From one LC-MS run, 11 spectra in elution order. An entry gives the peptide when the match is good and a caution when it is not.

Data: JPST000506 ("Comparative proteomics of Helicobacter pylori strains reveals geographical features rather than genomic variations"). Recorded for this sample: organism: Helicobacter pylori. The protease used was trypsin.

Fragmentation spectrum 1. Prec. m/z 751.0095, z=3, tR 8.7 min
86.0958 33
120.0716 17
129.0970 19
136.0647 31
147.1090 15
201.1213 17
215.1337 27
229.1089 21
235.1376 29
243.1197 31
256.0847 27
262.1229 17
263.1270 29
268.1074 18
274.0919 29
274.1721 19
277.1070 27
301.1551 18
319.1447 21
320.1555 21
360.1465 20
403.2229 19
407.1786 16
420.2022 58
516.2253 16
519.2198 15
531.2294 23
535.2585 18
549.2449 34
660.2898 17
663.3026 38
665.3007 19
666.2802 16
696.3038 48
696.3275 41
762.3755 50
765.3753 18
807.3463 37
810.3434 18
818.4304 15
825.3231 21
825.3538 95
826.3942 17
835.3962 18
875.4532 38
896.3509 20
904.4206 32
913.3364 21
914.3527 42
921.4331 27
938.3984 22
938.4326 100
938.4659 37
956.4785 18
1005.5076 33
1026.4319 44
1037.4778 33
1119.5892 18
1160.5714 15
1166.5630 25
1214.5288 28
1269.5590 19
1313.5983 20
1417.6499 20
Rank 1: VYGLN(deam)GVMSYEVLEFETGDK (90%)
Mods: deamidation on N5
Calculated mass: 2250.0402 Da
Precursor mass error: -14.9 ppm
Share of listed intensity explained: 40%
Protein: ATP synthase subunit alpha (atpA, P55987)
Residues: 42-61
Observed mass: 2250.007 Da
Matched peaks: 86.0958 = Imm-L/I, 147.1090 = y1, 235.1376 = a2, 301.1551 = y3-H2O, 320.1555 = b3, 420.2022 = y4, 531.2294 = b5-NH3, 549.2449 = y5, 665.3007 = y11(2+), 696.3275 = y6, 807.3463 = y7-H2O, 825.3538 = y7, 835.3962 = b8, 904.4206 = b9-H2O, 921.4331 = y8-NH3, 938.4326 = y8, 1037.4778 = y9, 1166.5630 = y10, 1214.5288 = b11, 1313.5983 = b12

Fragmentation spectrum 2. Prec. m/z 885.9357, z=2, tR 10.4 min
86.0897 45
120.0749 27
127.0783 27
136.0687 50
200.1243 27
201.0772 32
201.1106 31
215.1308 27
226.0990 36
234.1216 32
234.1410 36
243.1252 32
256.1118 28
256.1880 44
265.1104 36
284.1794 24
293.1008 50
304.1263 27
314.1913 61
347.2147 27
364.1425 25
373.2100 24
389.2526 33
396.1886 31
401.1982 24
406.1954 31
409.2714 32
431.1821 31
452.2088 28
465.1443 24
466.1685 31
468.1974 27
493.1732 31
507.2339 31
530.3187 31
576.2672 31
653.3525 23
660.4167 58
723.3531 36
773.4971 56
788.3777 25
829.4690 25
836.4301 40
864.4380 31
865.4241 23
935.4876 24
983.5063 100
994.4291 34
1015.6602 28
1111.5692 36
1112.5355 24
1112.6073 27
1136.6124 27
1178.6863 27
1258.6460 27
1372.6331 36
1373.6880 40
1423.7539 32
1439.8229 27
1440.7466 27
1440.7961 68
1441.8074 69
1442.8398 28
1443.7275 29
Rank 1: LN(deam)VANFQFLFNMGVR (80%); alternatively IN(deam)VANFQFLFNMGVR (5%); alternatively LNVAN(deam)FQFLFNMGVR (5%)
Observed mass: 1769.857 Da
Matched peaks for the leading candidate: 314.1913 = y3-NH3, 723.3531 = y6, 788.3777 = b7, 836.4301 = y7, 935.4876 = b8, 983.5063 = y8, 1111.5692 = y9, 1258.6460 = y10, 1372.6331 = y11, 1440.7466 = b12, 1443.7275 = y12

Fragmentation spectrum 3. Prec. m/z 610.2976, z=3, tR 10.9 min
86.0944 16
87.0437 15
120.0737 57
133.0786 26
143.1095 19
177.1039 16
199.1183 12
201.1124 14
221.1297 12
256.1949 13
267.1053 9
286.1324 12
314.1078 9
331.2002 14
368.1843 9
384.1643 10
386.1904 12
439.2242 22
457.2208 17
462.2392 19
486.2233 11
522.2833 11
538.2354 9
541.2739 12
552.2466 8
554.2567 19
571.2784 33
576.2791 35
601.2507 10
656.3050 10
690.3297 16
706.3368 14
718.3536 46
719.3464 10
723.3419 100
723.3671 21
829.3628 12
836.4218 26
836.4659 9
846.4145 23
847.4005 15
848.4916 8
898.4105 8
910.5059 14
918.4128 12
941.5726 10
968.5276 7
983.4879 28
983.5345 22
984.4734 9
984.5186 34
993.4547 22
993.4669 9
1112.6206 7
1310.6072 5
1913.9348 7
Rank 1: (cam)-INTANFQFLFNMGVR (75%)
Observed mass: 1827.871 Da
Matched peaks: 86.0944 = Imm-L/I, 331.2002 = y3, 368.1843 = b3-H2O, 386.1904 = b3, 439.2242 = b4-H2O, 457.2208 = b4, 462.2392 = y4, 554.2567 = b5-NH3, 571.2784 = b5, 576.2791 = y5, 706.3368 = y6-NH3, 718.3536 = b6, 719.3464 = b6 isotope, 723.3671 = y6, 829.3628 = b7-NH3, 836.4659 = y7, 846.4145 = b7, 983.5345 = y8, 993.4669 = b8

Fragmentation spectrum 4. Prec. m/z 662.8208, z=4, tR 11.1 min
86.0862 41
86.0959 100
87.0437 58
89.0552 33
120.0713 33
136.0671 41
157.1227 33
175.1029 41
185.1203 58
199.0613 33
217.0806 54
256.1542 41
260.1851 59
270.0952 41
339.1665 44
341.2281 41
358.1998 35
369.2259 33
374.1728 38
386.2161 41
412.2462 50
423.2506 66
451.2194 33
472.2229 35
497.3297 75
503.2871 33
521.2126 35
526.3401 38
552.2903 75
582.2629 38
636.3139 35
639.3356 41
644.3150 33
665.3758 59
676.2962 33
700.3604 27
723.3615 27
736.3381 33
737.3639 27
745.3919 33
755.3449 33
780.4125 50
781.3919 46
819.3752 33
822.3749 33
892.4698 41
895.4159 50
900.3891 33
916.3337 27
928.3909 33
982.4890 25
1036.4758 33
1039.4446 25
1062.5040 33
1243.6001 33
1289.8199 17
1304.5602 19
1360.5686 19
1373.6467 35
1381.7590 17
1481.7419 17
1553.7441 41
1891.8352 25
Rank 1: LAALGVVDSEIAHEFNSN(deam)DLEYLK (85%)
Mods: deamidation on N18
Calculated mass: 2647.3017 Da
Precursor mass error: -18.0 ppm
Share of listed intensity explained: 22%
Protein: Isoleucine--tRNA ligase (ileS, A0AAX0RJK4)
Residues: 273-296
Observed mass: 2647.254 Da
Matched peaks: 86.0959 = Imm-L/I, 423.2506 = y3, 552.2903 = y4, 665.3758 = y5, 755.3449 = y12(2+), 780.4125 = y6, 895.4159 = y7, 982.4890 = y8, 1062.5040 = y18(2+), 1243.6001 = y10, 1891.8352 = y16-H2O

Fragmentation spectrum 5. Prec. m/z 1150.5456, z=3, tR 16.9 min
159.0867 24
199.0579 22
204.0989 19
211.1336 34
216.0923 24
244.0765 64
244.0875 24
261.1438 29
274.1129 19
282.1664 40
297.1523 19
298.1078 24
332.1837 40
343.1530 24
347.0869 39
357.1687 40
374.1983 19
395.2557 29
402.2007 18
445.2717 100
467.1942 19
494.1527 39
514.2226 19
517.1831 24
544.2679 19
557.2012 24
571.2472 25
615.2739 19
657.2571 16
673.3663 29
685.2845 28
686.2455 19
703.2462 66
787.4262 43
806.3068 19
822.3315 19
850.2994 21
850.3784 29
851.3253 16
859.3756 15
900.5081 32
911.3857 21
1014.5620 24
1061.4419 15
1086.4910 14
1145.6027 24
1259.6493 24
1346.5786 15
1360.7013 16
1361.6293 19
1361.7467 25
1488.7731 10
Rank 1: (cam)-GELC(cam)GEFPLAIWQTGSGTQTNMNLNEVIANK (35%)
Observed mass: 3448.615 Da
Matched peaks: 216.0923 = a2, 244.0875 = b2, 261.1438 = y2, 332.1837 = y3, 343.1530 = internal-NEV, 357.1687 = b3, 395.2557 = internal-PLAI, 445.2717 = y4, 517.1831 = b4, 673.3663 = y6, 685.2845 = b6-H2O, 703.2462 = b6, 787.4262 = y7, 900.5081 = y8, 1014.5620 = y9, 1145.6027 = y10, 1259.6493 = y11, 1360.7013 = y12, 1488.7731 = y13

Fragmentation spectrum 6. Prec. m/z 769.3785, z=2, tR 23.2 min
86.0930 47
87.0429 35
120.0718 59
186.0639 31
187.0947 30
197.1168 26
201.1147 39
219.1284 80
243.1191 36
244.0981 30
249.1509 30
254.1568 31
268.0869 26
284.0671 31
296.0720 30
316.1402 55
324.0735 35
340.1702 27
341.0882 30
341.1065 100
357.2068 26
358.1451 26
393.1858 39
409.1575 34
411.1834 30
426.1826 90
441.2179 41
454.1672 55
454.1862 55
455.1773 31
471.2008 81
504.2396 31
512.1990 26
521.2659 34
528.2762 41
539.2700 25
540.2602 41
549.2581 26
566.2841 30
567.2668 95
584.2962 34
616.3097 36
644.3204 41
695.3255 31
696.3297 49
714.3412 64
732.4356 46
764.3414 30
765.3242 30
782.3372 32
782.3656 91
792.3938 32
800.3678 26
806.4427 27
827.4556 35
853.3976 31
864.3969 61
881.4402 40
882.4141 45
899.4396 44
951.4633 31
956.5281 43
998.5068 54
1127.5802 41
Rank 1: QGD(cam)IIESVVFSSSL (45%); alternatively (cam)-QGDIIESVVFSSSL (15%)
Observed mass: 1536.742 Da
Matched peaks for the leading candidate: 86.0930 = Imm-L/I, 201.1147 = y2-H2O, 219.1284 = y2, 341.1065 = b3-NH3, 393.1858 = y4, 454.1862 = b4-NH3, 540.2602 = y5, 566.2841 = b5-H2O, 567.2668 = b5-NH3, 584.2962 = b5, 695.3255 = b6-H2O, 782.3656 = b7-H2O, 800.3678 = b7, 881.4402 = b8-H2O, 882.4141 = b8-NH3, 899.4396 = b8, 998.5068 = b9, 1127.5802 = b10-H2O

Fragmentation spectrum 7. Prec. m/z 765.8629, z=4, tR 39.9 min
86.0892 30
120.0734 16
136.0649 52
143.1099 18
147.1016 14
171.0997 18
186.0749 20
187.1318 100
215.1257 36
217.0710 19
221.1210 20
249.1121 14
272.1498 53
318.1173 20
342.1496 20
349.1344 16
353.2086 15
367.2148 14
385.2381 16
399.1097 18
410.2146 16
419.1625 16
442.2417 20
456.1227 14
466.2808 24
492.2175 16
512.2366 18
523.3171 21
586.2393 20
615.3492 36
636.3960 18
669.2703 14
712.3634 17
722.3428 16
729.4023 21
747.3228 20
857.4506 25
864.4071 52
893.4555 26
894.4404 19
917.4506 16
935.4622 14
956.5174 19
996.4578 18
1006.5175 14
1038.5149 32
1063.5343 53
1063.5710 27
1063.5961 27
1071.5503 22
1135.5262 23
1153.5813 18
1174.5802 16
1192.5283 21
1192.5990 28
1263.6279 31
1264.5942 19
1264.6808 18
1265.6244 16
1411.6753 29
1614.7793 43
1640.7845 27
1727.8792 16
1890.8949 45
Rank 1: TIGLVGLGDQDTYSETFAEGIFH(cam)IYEK (30%); alternatively TIGLVGLGDQDTYSETFAEGIFHIYE(cam)K (10%)
Observed mass: 3059.422 Da
Matched peaks for the leading candidate: 272.1498 = b3, 385.2381 = b4, 466.2808 = b5-H2O, 523.3171 = b6-H2O, 636.3960 = b7-H2O, 864.4071 = y14(2+), 893.4555 = y6, 996.4578 = y16(2+), 1006.5175 = y7, 1063.5710 = y8, 1153.5813 = b12-NH3, 1174.5802 = y9-H2O, 1192.5990 = y9, 1263.6279 = y10, 1640.7845 = y13, 1727.8792 = y14, 1890.8949 = y15

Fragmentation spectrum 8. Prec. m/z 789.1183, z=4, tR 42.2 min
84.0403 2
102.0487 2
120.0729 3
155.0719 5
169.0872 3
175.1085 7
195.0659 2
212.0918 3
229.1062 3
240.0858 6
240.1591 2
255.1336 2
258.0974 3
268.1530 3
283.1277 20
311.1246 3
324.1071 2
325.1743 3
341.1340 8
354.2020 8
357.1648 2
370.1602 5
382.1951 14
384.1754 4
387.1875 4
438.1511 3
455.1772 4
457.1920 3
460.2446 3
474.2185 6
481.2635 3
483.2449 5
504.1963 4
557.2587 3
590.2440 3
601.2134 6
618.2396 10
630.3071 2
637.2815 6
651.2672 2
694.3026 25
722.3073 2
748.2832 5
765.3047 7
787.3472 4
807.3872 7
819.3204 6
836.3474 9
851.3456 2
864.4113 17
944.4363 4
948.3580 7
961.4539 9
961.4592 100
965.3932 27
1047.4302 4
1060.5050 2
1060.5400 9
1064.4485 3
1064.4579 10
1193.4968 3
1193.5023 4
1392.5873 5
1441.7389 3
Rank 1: NPENYFAEVEQAAFTPANVVPGIGYSPDR as its M+1 isotope (85%)
Mods: none
Calculated mass: 3151.4887 Da
Share of listed intensity explained: 73%
Protein: Catalase (katA, Q9ZKX5)
Residues: 302-330
Observed mass: 3152.444 Da (M+1 peak)
Matched peaks: 84.0403 = Imm-E-H2O, 195.0659 = b2-NH3, 212.0918 = b2, 229.1062 = y4-NH3(2+), 324.1071 = b3-NH3, 341.1340 = b3, 370.1602 = y3-NH3, 384.1754 = internal-TPAN, 387.1875 = y3, 438.1511 = b4-NH3, 455.1772 = b4, 457.1920 = y4-NH3, 474.2185 = y4, 481.2635 = internal-PANVV, 504.1963 = internal-PENY, 590.2440 = a5, 601.2134 = b5-NH3, 618.2396 = b5, 637.2815 = y5, 651.2672 = internal-PENYF, 694.3026 = y6, 722.3073 = internal-PENYFA, 748.2832 = b6-NH3, 765.3047 = b6, 807.3872 = y7, 819.3204 = b7-NH3, 836.3474 = b7, 864.4113 = y8, 944.4363 = y9-NH3, 948.3580 = b8-NH3, 961.4592 = y9, 965.3932 = b8, 1047.4302 = b9-NH3, 1060.5400 = y10, 1064.4579 = b9, 1193.5023 = b10, 1392.5873 = b12, 1441.7389 = y14

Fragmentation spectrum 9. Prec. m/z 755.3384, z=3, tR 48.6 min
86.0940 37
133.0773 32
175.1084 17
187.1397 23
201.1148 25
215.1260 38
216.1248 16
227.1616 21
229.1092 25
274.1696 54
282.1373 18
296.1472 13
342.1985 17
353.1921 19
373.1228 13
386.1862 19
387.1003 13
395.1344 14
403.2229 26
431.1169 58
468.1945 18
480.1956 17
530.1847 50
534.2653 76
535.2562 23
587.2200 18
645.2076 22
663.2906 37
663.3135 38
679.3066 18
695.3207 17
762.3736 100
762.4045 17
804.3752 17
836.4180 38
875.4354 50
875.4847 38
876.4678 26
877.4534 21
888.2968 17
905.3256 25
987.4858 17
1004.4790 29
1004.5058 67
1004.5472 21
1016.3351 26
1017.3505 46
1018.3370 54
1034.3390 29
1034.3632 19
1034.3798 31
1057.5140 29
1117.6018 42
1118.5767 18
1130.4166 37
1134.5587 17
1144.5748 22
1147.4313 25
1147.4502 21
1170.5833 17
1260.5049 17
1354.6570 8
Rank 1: QD(cam)M(ox)VDDQELLELVEMEVR (50%); alternatively QDM(ox)VD(cam)DQELLELVEMEVR (10%); alternatively QDM(ox)VDD(cam)QELLELVEMEVR (10%)
Observed mass: 2262.993 Da
Matched peaks for the leading candidate: 86.0940 = Imm-L/I, 342.1985 = internal-ELV, 386.1862 = y3-NH3, 403.2229 = y3, 431.1169 = b3-NH3, 530.1847 = b4-NH3, 534.2653 = y4, 645.2076 = b5-NH3, 663.3135 = y5, 762.3736 = y6, 875.4847 = y7, 888.2968 = b7-NH3, 905.3256 = b7, 987.4858 = y8-NH3, 1004.5058 = y8, 1016.3351 = b8-H2O, 1017.3505 = b8-NH3, 1018.3370 = b8-NH3 isotope, 1034.3798 = b8, 1117.6018 = y9, 1130.4166 = b9-NH3, 1147.4502 = b9, 1260.5049 = b10

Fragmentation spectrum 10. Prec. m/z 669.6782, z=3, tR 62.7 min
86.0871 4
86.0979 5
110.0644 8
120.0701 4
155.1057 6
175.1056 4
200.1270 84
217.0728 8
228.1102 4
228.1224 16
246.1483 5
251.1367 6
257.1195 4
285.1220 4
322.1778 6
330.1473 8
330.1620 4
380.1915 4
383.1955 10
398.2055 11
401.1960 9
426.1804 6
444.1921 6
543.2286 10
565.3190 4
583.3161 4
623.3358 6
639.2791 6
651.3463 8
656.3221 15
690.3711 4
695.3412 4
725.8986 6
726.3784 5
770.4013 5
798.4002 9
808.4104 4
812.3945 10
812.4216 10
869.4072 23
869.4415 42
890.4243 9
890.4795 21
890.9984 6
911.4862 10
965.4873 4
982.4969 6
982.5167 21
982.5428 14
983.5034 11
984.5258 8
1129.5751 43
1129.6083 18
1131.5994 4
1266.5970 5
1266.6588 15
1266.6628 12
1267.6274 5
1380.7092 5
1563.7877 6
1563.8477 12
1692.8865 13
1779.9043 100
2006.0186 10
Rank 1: (cam)-GLSELALHFLGGVLC(cam)HAR (65%)
Observed mass: 2006.013 Da
Matched peaks: 86.0979 = Imm-L/I, 246.1483 = y2, 330.1620 = internal-LSE, 398.2055 = y7-NH3(2+), 401.1960 = internal-SELA, 444.1921 = b4, 543.2286 = y4, 565.3190 = y10(2+), 639.2791 = y5-NH3, 656.3221 = y5, 690.3711 = y12(2+), 725.8986 = y13(2+), 812.4216 = y7, 869.4415 = y8, 890.4795 = y16(2+), 965.4873 = y9-NH3, 982.5167 = y9, 983.5034 = y9 isotope, 1129.6083 = y10, 1266.6588 = y11, 1563.8477 = y14, 1692.8865 = y15, 1779.9043 = y16

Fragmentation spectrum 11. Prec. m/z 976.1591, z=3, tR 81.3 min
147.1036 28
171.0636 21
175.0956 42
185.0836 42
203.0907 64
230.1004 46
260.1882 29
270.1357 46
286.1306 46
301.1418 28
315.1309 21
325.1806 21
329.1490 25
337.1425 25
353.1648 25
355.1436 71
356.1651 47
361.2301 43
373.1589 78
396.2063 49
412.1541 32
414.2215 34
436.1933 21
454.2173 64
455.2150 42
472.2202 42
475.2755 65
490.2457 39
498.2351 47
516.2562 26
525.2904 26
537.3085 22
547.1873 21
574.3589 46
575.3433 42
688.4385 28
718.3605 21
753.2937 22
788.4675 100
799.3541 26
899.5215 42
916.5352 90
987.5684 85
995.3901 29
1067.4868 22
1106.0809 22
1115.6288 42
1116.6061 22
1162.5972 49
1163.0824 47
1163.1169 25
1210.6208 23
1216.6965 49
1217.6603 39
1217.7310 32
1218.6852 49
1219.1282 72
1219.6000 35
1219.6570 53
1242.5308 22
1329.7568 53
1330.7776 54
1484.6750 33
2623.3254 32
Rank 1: TTTSVIDTTNDAQNLLTQAQTIVNTLK plus a sodium ion in place of a proton (+21.982 Da), site not determined (90%)
Observed mass: 2925.455 Da
Matched peaks: 185.0836 = b2-H2O, 260.1882 = y2, 286.1306 = b3-H2O, 301.1418 = internal-TQA, 315.1309 = internal-DAQ, 361.2301 = y3, 373.1589 = b4-H2O, 472.2202 = b5-H2O, 475.2755 = y4, 490.2457 = b5, 574.3589 = y5, 788.4675 = y7, 899.5215 = y8-NH3, 916.5352 = y8, 987.5684 = y9, 1115.6288 = y10, 1162.5972 = y21(2+), 1163.0824 = y21(2+) isotope, 1163.1169 = y21(2+) isotope, 1210.6208 = y22-NH3(2+), 1216.6965 = y11, 1219.1282 = y22(2+), 1242.5308 = b12, 1329.7568 = y12, 1330.7776 = y12 isotope, 1484.6750 = b14, 2623.3254 = y24